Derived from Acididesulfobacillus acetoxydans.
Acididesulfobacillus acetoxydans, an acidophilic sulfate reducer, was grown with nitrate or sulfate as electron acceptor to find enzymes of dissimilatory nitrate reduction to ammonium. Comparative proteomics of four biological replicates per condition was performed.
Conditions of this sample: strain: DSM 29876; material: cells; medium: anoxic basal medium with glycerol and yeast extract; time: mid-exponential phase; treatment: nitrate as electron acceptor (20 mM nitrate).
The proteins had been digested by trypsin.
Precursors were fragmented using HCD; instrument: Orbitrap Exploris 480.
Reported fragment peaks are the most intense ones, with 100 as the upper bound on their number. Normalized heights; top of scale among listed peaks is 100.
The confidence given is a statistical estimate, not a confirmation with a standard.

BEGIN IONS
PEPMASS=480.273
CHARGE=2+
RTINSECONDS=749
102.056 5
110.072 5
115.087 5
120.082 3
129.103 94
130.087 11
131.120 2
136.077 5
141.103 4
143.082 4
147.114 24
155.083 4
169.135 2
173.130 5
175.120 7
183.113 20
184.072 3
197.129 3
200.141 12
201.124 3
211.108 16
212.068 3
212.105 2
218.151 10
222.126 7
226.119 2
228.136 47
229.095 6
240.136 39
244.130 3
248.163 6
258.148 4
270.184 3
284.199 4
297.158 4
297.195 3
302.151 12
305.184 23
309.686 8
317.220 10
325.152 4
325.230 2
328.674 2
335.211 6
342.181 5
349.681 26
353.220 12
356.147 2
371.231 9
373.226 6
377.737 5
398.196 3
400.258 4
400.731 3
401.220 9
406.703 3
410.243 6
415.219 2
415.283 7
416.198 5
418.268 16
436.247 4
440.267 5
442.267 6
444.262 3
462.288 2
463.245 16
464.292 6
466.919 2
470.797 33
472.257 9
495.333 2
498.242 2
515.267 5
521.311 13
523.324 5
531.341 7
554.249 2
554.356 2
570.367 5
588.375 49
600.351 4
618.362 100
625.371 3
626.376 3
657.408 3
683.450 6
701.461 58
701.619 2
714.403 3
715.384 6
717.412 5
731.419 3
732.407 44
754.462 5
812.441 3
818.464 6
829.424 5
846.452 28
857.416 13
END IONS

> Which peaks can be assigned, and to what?
immonium F at 120.082; y1-H2O at 129.103; y1-NH3 at 130.087; y1 at 147.114; a2 at 200.141; y2-NH3 at 201.124; b2-NH3 at 211.108; y2 at 218.151; b2 at 228.136; internal PGF at 302.151; y6²⁺ at 309.686; y3 at 317.220; b3-NH3 at 325.152; b3 at 342.181; internal PGFV at 401.220; y8-NH3²⁺ at 415.219; internal NPGF at 416.198; y4 at 464.292; internal PGFVA at 472.257; y5 at 521.311; y6 at 618.362; y7-NH3 at 715.384; y7 at 732.407; y8-NH3 at 829.424; y8 at 846.452

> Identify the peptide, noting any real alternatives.
LNNPGFVAK - 99%

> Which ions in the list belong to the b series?
b2 and b3.

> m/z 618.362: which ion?
m/z 618.362 is due to y6, that is, the last 6 residues (PGFVAK), charge 1+.

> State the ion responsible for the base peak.
Peak m/z 618.362 -> y6: the last 6 residues (PGFVAK), charge 1+.